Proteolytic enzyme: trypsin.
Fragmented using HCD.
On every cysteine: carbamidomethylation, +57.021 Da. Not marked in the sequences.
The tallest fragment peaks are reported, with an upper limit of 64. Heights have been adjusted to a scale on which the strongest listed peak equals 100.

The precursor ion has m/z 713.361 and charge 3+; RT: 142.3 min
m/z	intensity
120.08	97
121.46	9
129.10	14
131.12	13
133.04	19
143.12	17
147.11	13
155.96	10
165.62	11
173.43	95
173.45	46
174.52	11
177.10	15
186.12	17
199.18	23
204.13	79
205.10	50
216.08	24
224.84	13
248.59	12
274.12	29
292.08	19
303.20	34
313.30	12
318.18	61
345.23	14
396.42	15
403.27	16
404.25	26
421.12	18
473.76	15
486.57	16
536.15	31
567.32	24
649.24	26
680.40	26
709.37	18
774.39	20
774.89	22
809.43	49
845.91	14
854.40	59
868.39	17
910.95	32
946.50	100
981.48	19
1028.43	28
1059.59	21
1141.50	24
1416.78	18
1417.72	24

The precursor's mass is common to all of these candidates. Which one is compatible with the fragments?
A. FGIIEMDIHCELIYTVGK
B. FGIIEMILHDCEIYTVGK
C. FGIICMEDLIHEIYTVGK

C
b and y ions matched: 10 for A, 11 for B and 15 for C.

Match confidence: 99%
Fragment matches:
147.11	y1
204.13	y2
303.20	y3
404.25	y4
567.32	y5
680.40	y6
809.43	y7
946.50	y8
473.76	y8++
1059.59	y9
774.39	y13++
854.40	y14++
910.95	y15++
205.10	b2
318.18	b3
129.10	y1-H2O
186.12	y2-H2O
845.91	y14-NH3++
177.10	a2
274.12	internal IC
421.12	internal CME
536.15	internal CMED
120.08	F immonium
133.04	C(cam) immonium
774.89	y13++ M+1